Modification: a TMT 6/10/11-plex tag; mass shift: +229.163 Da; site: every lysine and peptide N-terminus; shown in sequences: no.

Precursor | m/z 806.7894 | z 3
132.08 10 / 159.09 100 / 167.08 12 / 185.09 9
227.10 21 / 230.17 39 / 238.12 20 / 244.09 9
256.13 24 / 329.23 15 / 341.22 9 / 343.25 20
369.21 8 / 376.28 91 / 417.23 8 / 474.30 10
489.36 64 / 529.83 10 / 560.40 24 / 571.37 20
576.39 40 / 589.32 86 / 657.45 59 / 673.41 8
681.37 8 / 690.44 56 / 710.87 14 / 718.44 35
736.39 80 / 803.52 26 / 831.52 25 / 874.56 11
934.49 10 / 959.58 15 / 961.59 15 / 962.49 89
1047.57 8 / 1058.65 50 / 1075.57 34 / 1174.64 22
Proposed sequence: LMDFPEIVWPSALNSLK, probability 0.99
Modifications: only the fixed ones; Formula: C108[13C]8H182N22[15N]2O29S; Error: +1.2 ppm; Explained intensity: 79%; Bond coverage: 15 of 16; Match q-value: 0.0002; Neutral mass: 2417.346 Da
Peak identities:
imm. W 159.09
y1 376.28
b6 962.49
b3 589.32
b4 736.39
y2 489.36
y4 690.44
y8 1058.65
y3 576.39
whole tag 230.17
b7 1075.57
y5 803.52
internal PSA 256.13
b8 1174.64
internal PE 227.10
internal PSA-H2O 238.12
b1 343.25
y7 961.59
internal PS-H2O 167.08
y6 874.56
b2 474.30
a6 934.49
y8²⁺ 529.83
internal PS 185.09
a7 1047.57
y4-NH3 673.41
internal PSAL 369.21

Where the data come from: The sample was taken from Drosophila melanogaster. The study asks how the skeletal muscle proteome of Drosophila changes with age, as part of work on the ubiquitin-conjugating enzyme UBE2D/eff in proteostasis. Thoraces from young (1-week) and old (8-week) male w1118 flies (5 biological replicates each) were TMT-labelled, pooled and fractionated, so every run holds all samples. Conditions of this sample: run type: fraction series; strain: w1118; material: thorax (skeletal muscle), male; mixed conditions: age 1 week and 8 weeks; fraction: 13. Enzyme: trypsin. Spectra were acquired by HCD fragmentation; the instrument was Orbitrap Fusion.